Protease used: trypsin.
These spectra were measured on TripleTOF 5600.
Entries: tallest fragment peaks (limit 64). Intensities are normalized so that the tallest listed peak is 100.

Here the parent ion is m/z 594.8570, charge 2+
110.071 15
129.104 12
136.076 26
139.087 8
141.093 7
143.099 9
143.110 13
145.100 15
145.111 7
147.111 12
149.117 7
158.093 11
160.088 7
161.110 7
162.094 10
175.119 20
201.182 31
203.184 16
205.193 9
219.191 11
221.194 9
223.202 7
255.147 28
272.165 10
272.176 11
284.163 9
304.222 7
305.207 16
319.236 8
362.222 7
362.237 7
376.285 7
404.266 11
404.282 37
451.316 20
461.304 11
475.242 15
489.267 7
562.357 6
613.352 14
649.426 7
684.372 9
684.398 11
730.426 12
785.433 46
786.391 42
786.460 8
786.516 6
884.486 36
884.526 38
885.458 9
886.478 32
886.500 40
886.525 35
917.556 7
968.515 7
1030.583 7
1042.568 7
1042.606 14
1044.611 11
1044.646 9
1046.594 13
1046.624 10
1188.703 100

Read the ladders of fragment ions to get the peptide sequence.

Precursor record: m/z 594.8570 | charge 2+ | neutral mass 1187.699 Da.

y series | from C-terminus | start H2O + H+ (19.018):
y1 175.119: +156.101 = R
y2 272.176: +97.057 = P
y 613.352: +341.176 = a stretch of undetermined residues
y 684.398: +71.046 = A
y 785.433: +101.035 = T
Subtracting the last y ion from MH+: 403.27 = V with the terminal +304.21

b ladder, starting at 1.007 for a proton, read from the N-terminus:
b1 404.282: +403.275 = V with the terminal +304.21
b 786.516: +382.234 = a stretch of undetermined residues
b 917.556: +131.040 = M
The gap from the last b ion to the whole peptide (MH+, less water) is 253.14, which corresponds to a gap that fits P + R (order open)

From b 786.516, y 613.352 and the neutral mass: 210.15 = a gap that fits L/I + P (order open)

The steps fix [iTRAQ8plex]-VTA<210.15>MPR, where a mass stands for residues that they leave open.

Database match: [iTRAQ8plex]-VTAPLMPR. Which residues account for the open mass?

210.15 = PL (calculated 210.137)
Calculated mass 1187.700 Da; observed 1187.699 Da.

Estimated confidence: 99%
Ion assignments:
* 785.43 = y7
* 404.28 = b1
* 255.15 = y2-NH3
* 175.12 = y1
* 613.35 = y5
* 684.40 = y6
* 158.09 = y1-NH3
* 272.18 = y2
* 917.56 = b6
* 376.29 = a1
* 786.52 = b5